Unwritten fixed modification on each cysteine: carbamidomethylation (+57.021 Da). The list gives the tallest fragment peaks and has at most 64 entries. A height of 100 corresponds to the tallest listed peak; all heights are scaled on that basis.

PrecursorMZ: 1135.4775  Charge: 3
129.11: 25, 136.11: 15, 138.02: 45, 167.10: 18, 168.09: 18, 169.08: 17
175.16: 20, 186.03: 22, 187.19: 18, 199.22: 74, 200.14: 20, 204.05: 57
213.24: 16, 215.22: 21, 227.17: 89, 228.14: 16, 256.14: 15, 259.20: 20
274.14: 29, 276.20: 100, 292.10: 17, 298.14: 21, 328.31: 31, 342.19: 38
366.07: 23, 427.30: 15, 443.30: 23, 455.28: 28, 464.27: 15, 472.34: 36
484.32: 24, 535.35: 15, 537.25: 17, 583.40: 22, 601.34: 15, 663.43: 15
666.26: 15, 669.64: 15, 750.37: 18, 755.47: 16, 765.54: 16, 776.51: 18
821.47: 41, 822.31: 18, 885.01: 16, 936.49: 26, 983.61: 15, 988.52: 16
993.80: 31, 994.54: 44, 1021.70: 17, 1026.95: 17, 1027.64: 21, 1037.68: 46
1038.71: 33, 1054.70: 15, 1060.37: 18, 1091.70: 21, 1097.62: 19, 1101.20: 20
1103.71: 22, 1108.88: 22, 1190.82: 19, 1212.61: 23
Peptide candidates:
  LLTPDEIKQS(ph)PDEFCHSDFEDASQGSDTR [90%]
  LLTPDEIKQSPDEFCHS(ph)DFEDASQGSDTR [10%]
Chemical formula: C139H211N38O58PS
Mass error: -2.4 ppm
Matched intensity: 35%
Species: Homo sapiens
Measured neutral mass: 3403.411 Da
Ion assignments, taking the likeliest candidate:
y1 175.16
y2 276.20
y5 535.35
y6 663.43
y7 750.37
y8 821.47
y9 936.49
y11 1212.61
y14++ 776.51
y17++ 994.54
y27+++ 1060.37
b2 227.17
b3 328.31
y2-NH3 259.20
a2 199.22
y8 isotope 822.31

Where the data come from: Taxon: Homo sapiens. The sample: material: fresh frozen brain tissue; clinical group: normal brain. Data were collected on Orbitrap Fusion Lumos. Fragments were measured at unit resolution, so match them within 0.5 m/z.